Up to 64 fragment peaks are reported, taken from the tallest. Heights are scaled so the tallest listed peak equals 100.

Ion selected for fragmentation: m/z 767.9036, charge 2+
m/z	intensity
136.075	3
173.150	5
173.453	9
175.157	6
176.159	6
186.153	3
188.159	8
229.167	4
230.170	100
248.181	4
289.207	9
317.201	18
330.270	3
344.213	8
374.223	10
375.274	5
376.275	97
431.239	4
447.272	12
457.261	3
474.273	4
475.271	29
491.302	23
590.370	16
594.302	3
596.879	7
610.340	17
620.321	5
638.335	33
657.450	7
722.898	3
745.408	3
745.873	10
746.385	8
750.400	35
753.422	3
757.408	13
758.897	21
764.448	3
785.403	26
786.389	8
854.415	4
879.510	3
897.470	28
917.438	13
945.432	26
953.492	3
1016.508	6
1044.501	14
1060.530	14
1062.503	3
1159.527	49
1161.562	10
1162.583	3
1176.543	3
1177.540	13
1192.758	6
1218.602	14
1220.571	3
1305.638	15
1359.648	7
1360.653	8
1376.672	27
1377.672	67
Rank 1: (tmt)-SGTYFC(cam)VDK(tmt)
Match probability: 0.99
Competing matches: none found
PTMs: a TMT 6/10/11-plex tag on the N-terminus, carbamidomethylation on C6 and a TMT 6/10/11-plex tag on K9; Monoisotopic mass: 1533.7903 Da; Share of listed intensity explained: 69%; Bonds covered: 8 of 8; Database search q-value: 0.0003; From protein: Ferredoxin-thioredoxin reductase catalytic chain, chloroplastic (FTRC, Q9SJ89); Protein positions: 55-63; Measured neutral mass: 1533.793 Da
Peaks accounted for: 376.28: y1 +K(tmt), 491.30: y2 +D, 590.37: y3 +V, 750.40: y4 +C(cam), 897.47: y5 +F, 1060.53: y6 +Y, 1218.60: y8 +GT, 317.20: b1 +(tmt)-S, 374.22: b2 +G, 475.27: b3 +T, 638.34: b4 +Y, 785.40: b5 +F, 945.43: b6 +C(cam), 1044.50: b7 +V, 1159.53: b8 +D, 474.27: y2-NH3, 457.26: b3-H2O, 620.32: b4-H2O, 289.21: a1, 447.27: a3, 610.34: a4, 757.41: a5, 917.44: a6, 1016.51: a7, 758.90: precursor-H2O++, 136.08: Imm-Y, 230.17: intact tag

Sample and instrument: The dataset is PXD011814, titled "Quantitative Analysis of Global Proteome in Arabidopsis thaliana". The sample under study is from Arabidopsis thaliana. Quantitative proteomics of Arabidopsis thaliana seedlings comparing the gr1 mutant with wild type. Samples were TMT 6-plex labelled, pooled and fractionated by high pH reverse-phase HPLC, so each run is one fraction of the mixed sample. Conditions of this sample: material: seedling. Enzymatic digestion was performed using trypsin. Which instrument and fragmentation? Q Exactive and HCD.